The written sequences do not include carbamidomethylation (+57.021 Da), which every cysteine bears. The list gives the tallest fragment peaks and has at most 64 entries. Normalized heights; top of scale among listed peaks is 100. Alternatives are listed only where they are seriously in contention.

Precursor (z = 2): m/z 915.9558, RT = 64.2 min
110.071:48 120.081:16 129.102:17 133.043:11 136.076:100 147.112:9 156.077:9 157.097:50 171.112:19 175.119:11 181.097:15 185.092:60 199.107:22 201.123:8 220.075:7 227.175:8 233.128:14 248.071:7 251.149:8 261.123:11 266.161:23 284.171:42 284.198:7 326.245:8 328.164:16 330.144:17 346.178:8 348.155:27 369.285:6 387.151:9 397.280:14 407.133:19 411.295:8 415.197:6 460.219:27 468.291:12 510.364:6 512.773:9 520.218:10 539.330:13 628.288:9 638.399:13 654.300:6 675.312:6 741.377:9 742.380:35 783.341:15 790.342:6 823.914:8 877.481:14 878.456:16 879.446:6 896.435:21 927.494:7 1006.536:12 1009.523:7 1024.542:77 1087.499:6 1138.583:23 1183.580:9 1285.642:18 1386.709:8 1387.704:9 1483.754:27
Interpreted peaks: 147.112: y_1 +K, 284.171: y_2 +H, 468.291: y_4 +AL, 539.330: y_5 +A, 638.399: y_6 +V, 927.494: y_9 +SSD, 1024.542: y_10 +P, 512.773: y_10(2+), 1138.583: y_11 +N, 1285.642: y_12 +F, 1386.709: y_13 +T, 1483.754: y_14 +P, 742.380: y_14(2+), 823.914: y_15(2+) +Y, 185.092: b_2 +SP, 348.155: b_3 +Y, 129.102: y_1-H2O, 266.161: y_2-H2O, 1006.536: y_10-H2O, 330.144: b_3-H2O, 675.312: b_6-H2O, 790.342: b_7-NH3, 157.097: a_2, 171.112: internal-VA, 181.097: internal-PT-H2O, 199.107: internal-PT, 233.128: internal-PY-CO, 251.149: internal-LH, 261.123: internal-PY, 328.164: internal-PTF-H2O, 346.178: internal-PTF, 387.151: internal-PSSD, 460.219: internal-PTFN, 110.071: imm(H), 120.081: imm(F), 136.076: imm(Y), 1387.704: y_13 13C
Top hit: SPYPTFNPSSDVAALHK [secure]
Modifications: none | Formula: C83H123N21O26 | Monoisotopic mass: 1829.8948 Da | Precursor mass error: +1.2 ppm | Explained intensity: 76% | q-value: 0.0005 | Protein match: Annexin A1 (ANXA1, P04083) | Location: 37-53 | Observed mass: 1829.897 Da | Peptide ends: one end was not made by the enzyme | Residues whose order the peaks leave open: S1-P2, S9-D11, A14-L15

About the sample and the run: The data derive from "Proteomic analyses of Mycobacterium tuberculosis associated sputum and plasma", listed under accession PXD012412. Species listed for the study: Mycobacterium tuberculosis and Homo sapiens. Experimental condition: extract: FASP tryptic digest. Proteolytic enzyme: trypsin. How were the spectra acquired? On Q Exactive, using HCD.